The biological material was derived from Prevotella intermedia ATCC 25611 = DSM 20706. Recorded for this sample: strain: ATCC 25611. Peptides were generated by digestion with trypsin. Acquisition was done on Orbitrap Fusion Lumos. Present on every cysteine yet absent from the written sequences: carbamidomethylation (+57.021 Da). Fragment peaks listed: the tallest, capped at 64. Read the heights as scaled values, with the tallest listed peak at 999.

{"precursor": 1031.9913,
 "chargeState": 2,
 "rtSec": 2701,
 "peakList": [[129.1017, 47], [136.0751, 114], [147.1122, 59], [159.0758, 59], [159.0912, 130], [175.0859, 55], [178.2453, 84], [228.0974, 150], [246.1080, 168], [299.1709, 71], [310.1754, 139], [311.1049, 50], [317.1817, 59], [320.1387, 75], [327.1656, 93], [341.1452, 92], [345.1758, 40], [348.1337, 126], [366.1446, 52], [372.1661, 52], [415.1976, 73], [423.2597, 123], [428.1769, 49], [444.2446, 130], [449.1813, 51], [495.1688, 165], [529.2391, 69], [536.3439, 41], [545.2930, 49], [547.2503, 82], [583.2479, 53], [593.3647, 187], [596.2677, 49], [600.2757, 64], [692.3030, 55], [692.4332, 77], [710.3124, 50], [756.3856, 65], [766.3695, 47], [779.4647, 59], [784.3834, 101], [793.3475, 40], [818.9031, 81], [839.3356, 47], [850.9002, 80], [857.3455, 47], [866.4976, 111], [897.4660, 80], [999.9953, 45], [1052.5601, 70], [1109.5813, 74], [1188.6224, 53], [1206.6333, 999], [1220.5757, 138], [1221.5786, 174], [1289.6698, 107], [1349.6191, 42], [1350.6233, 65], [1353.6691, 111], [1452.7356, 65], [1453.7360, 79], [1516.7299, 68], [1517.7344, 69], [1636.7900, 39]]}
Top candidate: TGSVW[Oxidation]YM[Oxidation]PGGESSVGLLYK
Conf.: 90%
Modifications: oxidation on W5 and oxidation on M7 | Formula: C93H139N21O30S | Calculated monoisotopic mass: 2061.9717 Da | Precursor error: -1.8 ppm | Explained intensity: 68% | Order not shown by the fragments: T1-G2, G10-E11
Fragment matches: 129.1017: y(1)-H2O+ | 136.0751: immonium Y | 147.1122: y(1)+ | 159.0758: b(2)+ | 159.0912: immonium W | 228.0974: b(3)-H2O+ | 246.1080: b(3)+ | 310.1754: y(2)+ | 311.1049: internal-YM[Oxidation] | 317.1817: a(4)+ | 327.1656: b(4)-H2O+ | 341.1452: internal-PGGE | 345.1758: b(4)+ | 366.1446: internal-W[Oxidation]Y | 423.2597: y(3)+ | 428.1769: internal-PGGES | 529.2391: b(5)-H2O+ | 536.3439: y(4)+ | 547.2503: b(5)+ | 593.3647: y(5)+ | 692.3030: b(6)-H2O+ | 692.4332: y(6)+ | 710.3124: b(6)+ | 779.4647: y(7)+ | 793.3475: b(7)-CH4SO+ | 839.3356: b(7)-H2O+ | 850.9002: y(15)-H2O++ | 857.3455: b(7)+ | 866.4976: y(8)+ | 999.9953: prec-CH4SO++ | 1052.5601: y(10)+ | 1109.5813: y(11)+ | 1188.6224: y(12)-H2O+ | 1206.6333: y(12)+ | 1289.6698: y(13)-CH4SO+ | 1353.6691: y(13)+ | 1452.7356: y(14)-CH4SO+ | 1453.7360: y(14)-CH4SO+ 13C | 1516.7299: y(14)+ | 1517.7344: y(14)+ 13C